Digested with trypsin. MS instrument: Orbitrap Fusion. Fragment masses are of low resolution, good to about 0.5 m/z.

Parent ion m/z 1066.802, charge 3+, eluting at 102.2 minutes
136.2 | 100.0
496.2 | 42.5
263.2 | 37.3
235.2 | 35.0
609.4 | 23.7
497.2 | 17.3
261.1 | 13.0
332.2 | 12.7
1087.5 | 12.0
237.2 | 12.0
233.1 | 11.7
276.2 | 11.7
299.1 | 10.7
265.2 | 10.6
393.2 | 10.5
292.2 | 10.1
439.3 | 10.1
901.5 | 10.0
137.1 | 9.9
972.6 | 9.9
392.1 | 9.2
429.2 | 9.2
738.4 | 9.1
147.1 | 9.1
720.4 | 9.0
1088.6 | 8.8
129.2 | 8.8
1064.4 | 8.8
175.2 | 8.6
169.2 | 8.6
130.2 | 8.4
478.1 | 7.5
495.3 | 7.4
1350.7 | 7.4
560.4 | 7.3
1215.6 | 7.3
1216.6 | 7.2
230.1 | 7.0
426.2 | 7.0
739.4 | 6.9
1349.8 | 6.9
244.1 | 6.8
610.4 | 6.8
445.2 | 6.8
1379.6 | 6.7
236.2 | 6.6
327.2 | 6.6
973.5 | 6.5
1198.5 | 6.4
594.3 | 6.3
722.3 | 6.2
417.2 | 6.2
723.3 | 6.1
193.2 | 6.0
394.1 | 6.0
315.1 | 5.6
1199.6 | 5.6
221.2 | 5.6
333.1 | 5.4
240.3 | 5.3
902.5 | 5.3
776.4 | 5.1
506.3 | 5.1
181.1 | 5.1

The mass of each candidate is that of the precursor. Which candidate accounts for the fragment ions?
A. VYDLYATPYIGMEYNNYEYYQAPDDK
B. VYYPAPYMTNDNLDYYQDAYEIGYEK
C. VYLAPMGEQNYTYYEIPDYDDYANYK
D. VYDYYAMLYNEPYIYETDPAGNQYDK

Candidate B. Matching the b and y ions to the spectrum gives 4 for A, 13 for B, 4 for C and 2 for D.

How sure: 0.98
Matched peaks:
immonium Y	136.2
y4	496.2
b2	263.2
a2	235.2
y5	609.4
y4 isotope	497.2
y9	1087.5
y2	276.2
y3	439.3
y7	901.5
y8	972.6
y6	738.4
y1	147.1
y6-H2O	720.4
y9 isotope	1088.6
y1-H2O	129.2
a4	495.3
y10	1215.6
b3	426.2
y5 isotope	610.4
y8 isotope	973.5
y10-NH3	1198.5
b5	594.3
y10-NH3 isotope	1199.6
y7 isotope	902.5